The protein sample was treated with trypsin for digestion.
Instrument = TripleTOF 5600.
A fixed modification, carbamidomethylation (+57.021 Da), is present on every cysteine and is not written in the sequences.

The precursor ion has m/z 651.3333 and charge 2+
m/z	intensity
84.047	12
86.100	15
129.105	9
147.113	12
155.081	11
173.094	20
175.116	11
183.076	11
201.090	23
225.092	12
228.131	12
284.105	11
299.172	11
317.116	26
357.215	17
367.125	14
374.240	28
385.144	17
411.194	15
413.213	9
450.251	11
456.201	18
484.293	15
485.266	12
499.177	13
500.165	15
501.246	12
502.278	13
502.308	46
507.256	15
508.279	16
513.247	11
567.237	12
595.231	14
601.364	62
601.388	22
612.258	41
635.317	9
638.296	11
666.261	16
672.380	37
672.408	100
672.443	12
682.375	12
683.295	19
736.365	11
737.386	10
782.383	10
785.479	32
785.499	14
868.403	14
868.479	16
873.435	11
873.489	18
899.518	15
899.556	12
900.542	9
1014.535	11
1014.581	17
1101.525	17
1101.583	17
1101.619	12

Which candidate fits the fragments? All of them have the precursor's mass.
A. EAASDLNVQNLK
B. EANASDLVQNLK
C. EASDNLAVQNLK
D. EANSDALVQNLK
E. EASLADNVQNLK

C
Matched b and y ions stand at 6 for A, 6 for B, 9 for C, 7 for D and 6 for E.

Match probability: 0.99
Peak assignments: y1 = 147.113; y3 = 374.240; y4 = 502.308; y5 = 601.364; y6 = 672.408; y7 = 785.479; y8 = 899.518; y10 = 1101.583; b2 = 201.090; y3-NH3 = 357.215; y4-NH3 = 485.266; b2-H2O = 183.076; b5-H2O = 499.177; b5-NH3 = 500.165; b6-H2O = 612.258; b7-H2O = 683.295; b8-H2O = 782.383; a2 = 173.094; int(NLA) = 299.172; int(AVQN) = 413.213